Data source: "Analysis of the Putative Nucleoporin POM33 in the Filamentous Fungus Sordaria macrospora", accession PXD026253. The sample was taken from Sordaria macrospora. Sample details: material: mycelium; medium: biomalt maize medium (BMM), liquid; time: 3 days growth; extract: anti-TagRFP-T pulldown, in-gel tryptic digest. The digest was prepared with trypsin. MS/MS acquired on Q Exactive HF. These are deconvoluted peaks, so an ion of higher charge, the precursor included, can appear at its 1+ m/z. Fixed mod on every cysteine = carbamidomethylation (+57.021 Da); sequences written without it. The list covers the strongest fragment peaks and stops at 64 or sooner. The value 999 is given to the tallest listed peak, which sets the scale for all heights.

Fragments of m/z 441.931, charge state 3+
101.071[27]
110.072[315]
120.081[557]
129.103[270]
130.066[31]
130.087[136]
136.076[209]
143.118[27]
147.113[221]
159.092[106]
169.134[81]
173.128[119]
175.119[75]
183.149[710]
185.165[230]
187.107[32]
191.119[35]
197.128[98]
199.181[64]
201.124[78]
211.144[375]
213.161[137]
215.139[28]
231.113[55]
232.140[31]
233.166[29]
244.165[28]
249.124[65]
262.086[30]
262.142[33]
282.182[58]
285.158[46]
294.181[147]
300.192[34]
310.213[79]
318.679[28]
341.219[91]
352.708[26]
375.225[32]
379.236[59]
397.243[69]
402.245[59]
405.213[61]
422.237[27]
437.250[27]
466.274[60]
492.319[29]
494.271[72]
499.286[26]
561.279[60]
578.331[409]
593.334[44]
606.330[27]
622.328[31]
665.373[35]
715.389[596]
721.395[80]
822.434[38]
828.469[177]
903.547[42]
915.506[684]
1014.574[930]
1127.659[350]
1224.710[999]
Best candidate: VPIVSLHGVQFK
Certainty: 99%
Mods: none
Molecular formula: C63H102N16O15
Monoisotopic mass: 1322.7711 Da
Bond coverage: 11 of 11
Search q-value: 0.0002
From protein: non-specific serine/threonine protein kinase (SMACR_03824, A0A8S8ZMP1)
Species: Sordaria macrospora
Measured neutral mass: 1322.771 Da
Peak assignments:
101.071[27] "immonium Q"
110.072[315] "immonium H"
120.081[557] "immonium F"
129.103[270] "y1-H2O"
130.066[31] "n/a"
130.087[136] "y1-NH3"
136.076[209] "n/a"
143.118[27] "n/a"
147.113[221] "y1"
159.092[106] "n/a"
169.134[81] "a2"
173.128[119] "internal SL-CO"
175.119[75] "n/a"
183.149[710] "internal PI-CO"
185.165[230] "internal IV-CO"
187.107[32] "internal VS"
191.119[35] "n/a"
197.128[98] "b2"
199.181[64] "n/a"
201.124[78] "internal SL"
211.144[375] "internal PI"
213.161[137] "internal IV"
215.139[28] "n/a"
231.113[55] "n/a"
232.140[31] "n/a"
233.166[29] "n/a"
244.165[28] "n/a"
249.124[65] "n/a"
262.086[30] "n/a"
262.142[33] "n/a"
282.182[58] "internal IVS-H2O"
285.158[46] "internal GVQ"
294.181[147] "y2"
300.192[34] "internal IVS"
310.213[79] "b3"
318.679[28] "n/a"
341.219[91] "n/a"
352.708[26] "n/a"
375.225[32] "n/a"
379.236[59] "n/a"
397.243[69] "internal PIVS"
402.245[59] "b8²⁺"
405.213[61] "y3-NH3"
422.237[27] "y3"
437.250[27] "internal VSLH"
466.274[60] "n/a"
492.319[29] "n/a"
494.271[72] "n/a"
499.286[26] "n/a"
561.279[60] "n/a"
578.331[409] "y5"
593.334[44] "n/a"
606.330[27] "n/a"
622.328[31] "n/a"
665.373[35] "n/a"
715.389[596] "y6"
721.395[80] "n/a"
822.434[38] "n/a"
828.469[177] "y7"
903.547[42] "n/a"
915.506[684] "y8"
1014.574[930] "y9"
1127.659[350] "y10"
1224.710[999] "y11"